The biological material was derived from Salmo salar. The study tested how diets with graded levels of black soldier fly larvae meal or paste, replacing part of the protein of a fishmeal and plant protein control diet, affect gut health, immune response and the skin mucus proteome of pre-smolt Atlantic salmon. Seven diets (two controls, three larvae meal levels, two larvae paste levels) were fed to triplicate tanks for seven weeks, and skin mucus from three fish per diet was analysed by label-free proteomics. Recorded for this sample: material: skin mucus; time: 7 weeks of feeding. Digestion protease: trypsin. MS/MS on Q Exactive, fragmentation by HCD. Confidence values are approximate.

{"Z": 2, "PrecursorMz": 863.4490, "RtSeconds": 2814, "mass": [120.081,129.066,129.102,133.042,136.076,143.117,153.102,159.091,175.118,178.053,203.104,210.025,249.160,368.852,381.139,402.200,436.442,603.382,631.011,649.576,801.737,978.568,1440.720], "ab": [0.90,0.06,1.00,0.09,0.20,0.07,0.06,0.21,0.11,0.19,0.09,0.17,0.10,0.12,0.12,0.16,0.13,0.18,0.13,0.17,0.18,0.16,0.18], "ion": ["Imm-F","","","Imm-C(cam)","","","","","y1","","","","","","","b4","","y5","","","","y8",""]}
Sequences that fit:
- KGTDC[Carbamidomethyl]SVFIDILTTR [0.90]
Formula: C74H124N20O25S
Monoisotopic mass: 1724.8767 Da
Precursor mass error: +3.9 ppm
Matched intensity: 34%
Bonds covered: 4 of 14
Neutral mass: 1724.883 Da
Residues the ladder does not order: K1-D4, C5-V7, F8-D10, I11-T14